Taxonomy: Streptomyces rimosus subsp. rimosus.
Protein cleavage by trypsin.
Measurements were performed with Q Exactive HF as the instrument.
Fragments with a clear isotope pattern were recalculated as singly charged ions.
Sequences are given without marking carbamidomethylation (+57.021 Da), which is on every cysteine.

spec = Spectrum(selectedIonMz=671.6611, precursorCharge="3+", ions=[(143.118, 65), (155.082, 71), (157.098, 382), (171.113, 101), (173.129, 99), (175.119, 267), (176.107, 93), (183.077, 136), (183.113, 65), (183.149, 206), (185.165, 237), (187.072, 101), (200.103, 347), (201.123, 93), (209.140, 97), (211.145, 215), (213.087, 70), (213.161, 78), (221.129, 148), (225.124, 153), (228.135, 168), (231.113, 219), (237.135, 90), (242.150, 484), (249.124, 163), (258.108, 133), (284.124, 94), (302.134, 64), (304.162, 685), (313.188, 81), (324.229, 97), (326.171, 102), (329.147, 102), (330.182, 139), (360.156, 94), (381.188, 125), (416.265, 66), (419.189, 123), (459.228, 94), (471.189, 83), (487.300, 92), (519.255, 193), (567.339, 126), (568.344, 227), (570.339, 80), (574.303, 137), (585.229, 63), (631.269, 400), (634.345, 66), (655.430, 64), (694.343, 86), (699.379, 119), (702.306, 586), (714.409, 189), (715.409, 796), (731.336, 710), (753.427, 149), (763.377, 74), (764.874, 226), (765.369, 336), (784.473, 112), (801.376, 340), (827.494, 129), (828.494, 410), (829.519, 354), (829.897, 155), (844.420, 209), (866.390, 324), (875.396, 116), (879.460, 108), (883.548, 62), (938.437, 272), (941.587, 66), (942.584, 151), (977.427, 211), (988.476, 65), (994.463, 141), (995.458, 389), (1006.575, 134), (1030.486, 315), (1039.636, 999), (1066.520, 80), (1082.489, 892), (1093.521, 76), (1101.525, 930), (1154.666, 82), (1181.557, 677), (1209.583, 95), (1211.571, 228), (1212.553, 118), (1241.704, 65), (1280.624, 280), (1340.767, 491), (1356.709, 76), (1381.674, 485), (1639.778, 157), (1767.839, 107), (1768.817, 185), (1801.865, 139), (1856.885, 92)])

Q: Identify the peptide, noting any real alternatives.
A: GVAQEFTVVSGHVAPDDER (99%)

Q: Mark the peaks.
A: 175.119 is y1, 304.162 is y2, 419.189 is y3, 631.269 is y5, 702.306 is y6, 801.376 is y7, 938.437 is y8, 995.458 is y9, 1082.489 is y10, 1181.557 is y11, 1280.624 is y12, 1381.674 is y13, 764.874 is y14^2+, 1856.885 is y17, 157.098 is b2, 228.135 is b3, 1639.778 is y15-18, 1767.839 is y16-18, 1768.817 is y16-17, 284.124 is internal APD, 329.147 is internal AQE, 381.188 is internal VSGH, 765.369 is y14^2+ M+1

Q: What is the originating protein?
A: uroporphyrinogen-III C-methyltransferase (sumT, A0ABY3ZCP1), residues 299 to 317.

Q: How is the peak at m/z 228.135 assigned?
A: The peak at m/z 228.135 belongs to b3, i.e. the first 3 residues (GVA), charge 1+.